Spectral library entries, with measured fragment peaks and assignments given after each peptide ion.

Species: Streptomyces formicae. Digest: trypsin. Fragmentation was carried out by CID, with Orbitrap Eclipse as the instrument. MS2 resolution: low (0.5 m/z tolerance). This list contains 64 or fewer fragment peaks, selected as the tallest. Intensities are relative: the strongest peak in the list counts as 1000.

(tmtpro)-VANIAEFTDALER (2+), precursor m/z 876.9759
-----
376.23 138 [a1]
381.15 87
404.28 315 [b1]
475.32 160 [b2]
488.32 567 [y4]
509.24 135
589.32 150 [b3]
622.36 342
671.80 116
702.45 310 [b4]
704.37 90 [y6]
721.43 193
773.50 211 [b5]
787.98 144
791.72 99
792.19 107
811.51 198
816.29 92
824.68 85
842.04 691
845.77 81
849.50 181
850.42 178
850.80 128
851.41 313 [y7]
854.95 146
859.16 192
864.74 87
867.91 150 [prec-H2O^2+]
868.42 282
886.54 216
902.49 274 [b6]
953.46 86
980.47 129 [y8]
1033.59 543
1049.51 91 [b7]
1051.51 347 [y9]
1131.60 98
1132.63 378 [b8-H2O]
1164.57 164 [y10]
1187.26 124
1187.63 170
1188.15 87
1237.58 155
1245.72 113
1265.70 817 [b9]
1266.66 86 [b9 iso1]
1278.63 313 [y11]
1336.64 111 [b10]
1349.68 1000 [y12]
1350.69 167 [y12 iso1]
1360.81 124
1449.80 94 [b11]
1523.77 122
1578.77 246 [b12]
1579.79 92 [b12 iso1]
1591.85 83
1592.85 456
1593.82 203
1594.87 184
1595.79 584
1596.79 454
1597.78 466
1598.74 363
-----
Conf.: very strong, 99%

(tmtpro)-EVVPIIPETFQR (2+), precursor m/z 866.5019
-----
406.29 30 [a1]
433.23 17
434.23 205 [b1]
505.33 37 [a2]
532.32 20
533.28 304 [b2]
534.23 25
551.30 75 [y4]
604.37 56 [a3]
631.36 21
632.39 609 [b3]
633.34 37 [b3 iso1]
717.34 17
718.28 13
719.34 48
729.41 13 [b4]
744.22 23
745.31 130
760.34 36 [y6-NH3]
777.39 262 [y6]
778.32 31 [y6 iso1]
831.49 570
832.59 11
842.49 98 [b5]
844.47 20
857.49 28 [prec-H2O^2+]
890.41 55 [y7]
927.53 17
955.57 194 [b6]
956.02 23
956.70 13
1003.54 16
1083.61 22 [y9-NH3]
1100.55 1000 [y9]
1101.57 167 [y9 iso1]
1181.72 70
1182.63 13
1199.63 256 [y10]
1200.57 51 [y10 iso1]
1282.70 11 [b9]
1298.69 241 [y11]
1299.64 35 [y11 iso1]
1427.74 21
1428.77 10
1499.74 13
1500.77 13
1502.82 45
1557.94 25 [b11]
1570.80 59
1571.81 227
1572.77 83
1573.78 54
1574.78 138
1575.80 91
1576.81 127
1577.83 104
1578.82 16
-----
Conf.: very strong, 99%

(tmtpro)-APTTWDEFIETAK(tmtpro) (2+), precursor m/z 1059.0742
-----
348.26 86 [a1]
376.24 311 [b1]
418.29 76
451.26 167 [y1]
522.27 87 [y2]
574.44 41 [b3]
623.12 34
623.46 210 [y3]
675.24 40 [b4]
734.44 46 [y4-H2O]
752.37 262 [y4]
839.41 72
865.23 39
865.59 97 [y5]
906.95 44
942.89 48
976.41 289 [b6]
977.49 47 [b6 iso1]
1012.51 201 [y6]
1035.97 35
1036.50 41
1036.99 79
1040.98 72
1050.01 35 [prec-H2O^2+]
1105.55 144 [b7]
1123.62 44 [y7-H2O]
1141.60 395 [y7]
1141.98 38
1142.54 89
1252.56 218 [b8]
1253.56 55 [b8 iso1]
1256.56 146 [y8]
1257.52 51 [y8 iso1]
1365.67 221 [b9]
1366.58 35 [b9 iso1]
1442.67 188 [y9]
1494.66 343 [b10]
1495.67 103 [b10 iso1]
1515.70 105
1543.71 119 [y10]
1595.74 144 [b11]
1648.84 48 [b12-H2O]
1649.80 94
1666.75 74 [b12]
1699.80 45
1723.82 75 [y12-H2O]
1741.85 1000 [y12]
1742.82 332 [y12 iso1]
1743.42 35
1812.82 53
1888.05 75
1889.01 46
1938.95 46
1956.03 85
1956.89 254
1957.92 108
1958.67 50
1959.00 62
1959.89 69
1960.95 173
1961.85 284
1962.50 41
1962.92 179
1963.95 102
-----
Conf.: very strong, 99%

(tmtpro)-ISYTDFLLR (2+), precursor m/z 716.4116
-----
359.16 105
418.25 197 [b1]
437.76 114
451.29 110
487.33 219 [b2-H2O]
543.76 85
548.33 1000 [y4]
549.30 98 [y4 iso1]
566.27 82
574.72 82
607.84 101
634.38 134
653.38 101
658.86 78
666.98 95
667.38 150
671.81 172
672.35 135
679.35 65
681.93 99
690.06 73
694.32 92
698.29 81
699.17 127
704.33 84
705.36 92
706.46 107
707.45 200 [prec-H2O^2+]
721.67 91
734.91 121
735.49 88
757.30 128
767.26 104
791.29 68
791.80 67
804.52 134
884.46 893 [b5]
885.38 120 [b5 iso1]
894.52 85
894.94 155
895.42 67
929.94 138
930.51 314
930.96 78
932.51 64
986.51 71
987.00 160
987.40 116
1014.52 433 [y8]
1015.55 85 [y8 iso1]
1031.51 150 [b6]
1060.56 86
1061.64 76
1144.54 146 [b7]
1202.70 76
1257.68 153 [b8]
1270.71 120
1271.66 355
1272.71 180
1273.66 181
1274.68 325
1275.65 349
1276.60 421
1277.65 352
-----
Conf.: very strong, 98%